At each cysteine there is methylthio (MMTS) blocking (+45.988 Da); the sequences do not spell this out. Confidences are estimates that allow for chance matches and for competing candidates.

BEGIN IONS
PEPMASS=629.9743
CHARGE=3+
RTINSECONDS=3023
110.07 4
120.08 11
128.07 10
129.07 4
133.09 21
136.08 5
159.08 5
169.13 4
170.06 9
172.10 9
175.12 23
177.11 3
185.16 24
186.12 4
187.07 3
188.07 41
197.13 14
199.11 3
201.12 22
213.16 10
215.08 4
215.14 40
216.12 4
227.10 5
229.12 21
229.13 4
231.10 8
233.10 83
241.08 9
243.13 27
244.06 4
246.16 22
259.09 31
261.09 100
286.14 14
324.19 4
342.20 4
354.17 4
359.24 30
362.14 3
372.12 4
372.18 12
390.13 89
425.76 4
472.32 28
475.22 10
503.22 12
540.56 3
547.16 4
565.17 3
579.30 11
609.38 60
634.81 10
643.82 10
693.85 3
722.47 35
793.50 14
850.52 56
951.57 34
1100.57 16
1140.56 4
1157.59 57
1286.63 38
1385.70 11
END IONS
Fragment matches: y1+ 175.12; y2+ 246.16; y3+ 359.24; y4+ 472.32; y5+ 609.38; y6+ 722.47; y7+ 793.50; y8+ 850.52; y8++ 425.76; y9+ 951.57; y10+ 1100.57; y11+ 1157.59; y11++ 579.30; y12+ 1286.63; y12++ 643.82; y13+ 1385.70; b2+ 261.09; b3+ 390.13; b4+ 503.22; y2-NH3+ 229.13; y11-NH3+ 1140.56; y12-H2O++ 634.81; b3-H2O+ 372.12; a2+ 233.10; a3+ 362.14; a4+ 475.22; internal GA 129.07; internal TG 159.08; internal IV-CO 185.16; internal EG 187.07; internal VE-CO 201.12; internal IV 213.16; internal EI-CO 215.14; internal VE 229.12; internal EE-CO 231.10; internal EE-H2O 241.08; internal EI 243.13; internal EE 259.09; internal VEG 286.14; internal EIV-H2O 324.19; internal EIV 342.20; internal EEI-H2O 354.17; internal EEI 372.18; Imm-H 110.07
Ranked matches:
* MEEIVEGCTGALHILAR | firm, 99%
PTMs: only the fixed ones
Chemical formula: C79H134N22O25S3
Theoretical neutral mass: 1886.9053 Da
Mass error: -2.2 ppm
Intensity explained: 86%
Measured neutral mass: 1886.901 Da
Stretches of unproven order: M1-E2

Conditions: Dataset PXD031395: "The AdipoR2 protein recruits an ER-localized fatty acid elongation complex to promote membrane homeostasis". Organisms in this study: Caenorhabditis elegans and Homo sapiens. Experimental condition: strain: HEK293; material: cells; genotype: HA::AdipoR2 stable expression; extract: anti-HA immunoprecipitate; method: Q Exactive HF, HCD. Digested with trypsin. Fragmentation = HCD.